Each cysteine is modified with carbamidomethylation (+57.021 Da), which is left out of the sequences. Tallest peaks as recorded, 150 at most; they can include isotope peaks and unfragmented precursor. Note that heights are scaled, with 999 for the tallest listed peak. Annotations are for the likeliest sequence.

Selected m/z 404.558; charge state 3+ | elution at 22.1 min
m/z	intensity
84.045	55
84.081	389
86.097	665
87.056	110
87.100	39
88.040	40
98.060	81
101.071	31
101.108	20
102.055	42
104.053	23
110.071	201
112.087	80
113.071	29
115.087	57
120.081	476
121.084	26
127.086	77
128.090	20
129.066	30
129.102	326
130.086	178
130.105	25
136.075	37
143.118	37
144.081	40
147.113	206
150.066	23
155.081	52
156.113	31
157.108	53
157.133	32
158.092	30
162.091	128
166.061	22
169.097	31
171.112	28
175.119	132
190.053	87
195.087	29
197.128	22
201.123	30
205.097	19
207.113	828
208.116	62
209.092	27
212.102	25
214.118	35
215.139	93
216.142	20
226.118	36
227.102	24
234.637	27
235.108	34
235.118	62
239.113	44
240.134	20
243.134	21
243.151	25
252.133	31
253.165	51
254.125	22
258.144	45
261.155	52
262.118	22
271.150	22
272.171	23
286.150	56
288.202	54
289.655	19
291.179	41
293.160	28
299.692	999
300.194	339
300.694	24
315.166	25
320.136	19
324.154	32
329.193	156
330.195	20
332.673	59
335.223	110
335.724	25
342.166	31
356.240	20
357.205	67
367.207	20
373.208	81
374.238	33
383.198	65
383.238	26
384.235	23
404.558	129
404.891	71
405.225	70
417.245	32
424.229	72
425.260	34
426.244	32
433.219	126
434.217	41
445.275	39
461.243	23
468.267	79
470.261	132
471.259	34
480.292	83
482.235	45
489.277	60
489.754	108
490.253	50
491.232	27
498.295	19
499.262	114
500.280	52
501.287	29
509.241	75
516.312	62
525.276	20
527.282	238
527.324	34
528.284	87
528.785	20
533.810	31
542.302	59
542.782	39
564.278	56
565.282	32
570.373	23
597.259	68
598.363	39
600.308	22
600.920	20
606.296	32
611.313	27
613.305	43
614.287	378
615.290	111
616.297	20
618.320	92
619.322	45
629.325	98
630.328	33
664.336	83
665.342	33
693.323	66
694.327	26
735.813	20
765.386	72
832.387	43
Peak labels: 175.119 is y1, 272.171 is y2, 329.193 is y3, 243.151 is y4++, 299.692 is y5++, 357.205 is y6++, 471.259 is y8++, 271.150 is b2, 384.235 is b3, 499.262 is b4, 614.287 is b5, 157.108 is y1-H2O, 158.092 is y1-NH3, 468.267 is y4-NH3, 234.637 is y4-NH3++, 291.179 is y5-NH3++, 254.125 is b2-NH3, 367.207 is b3-NH3, 482.235 is b4-NH3, 597.259 is b5-NH3, 356.240 is a3, 404.558 is prec+++, 86.097 is imm. L/I, 87.056 is imm. N, 88.040 is imm. D, 112.087 is imm. R-NH3, 87.100 is imm. L/I isotope, 300.194 is y5++ isotope, 300.694 is y5++ 2nd isotope, 330.195 is y3 isotope, 404.891 is prec+++ isotope, 405.225 is prec+++ 2nd isotope, 615.290 is b5 isotope, 616.297 is b5 2nd isotope
Likeliest peptide: RNLDDLRGPR
Conf.: 99%
Chemical formula: C49H86N20O16; Backbone bonds with an ion: 8 of 9; Protein: Eukaryotic translation initiation factor 3 subunit A (EIF3A, A0A671XTV4); Species: Sparus aurata; Stretches of unproven order: R1-N2
Likely also present: RKLEAVAAINK (3+, m/z 404.92): 147.113 is y1, 261.155 is y2, 374.238 is y3, 445.275 is y4, 516.312 is y5, 598.363 is b5

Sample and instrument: Organism of origin: Sparus aurata. Recorded for this sample: material: liver; trial: overcrowding; time: 54 days. The peptides come from proteins digested with trypsin. Mass spectrometer: Q Exactive.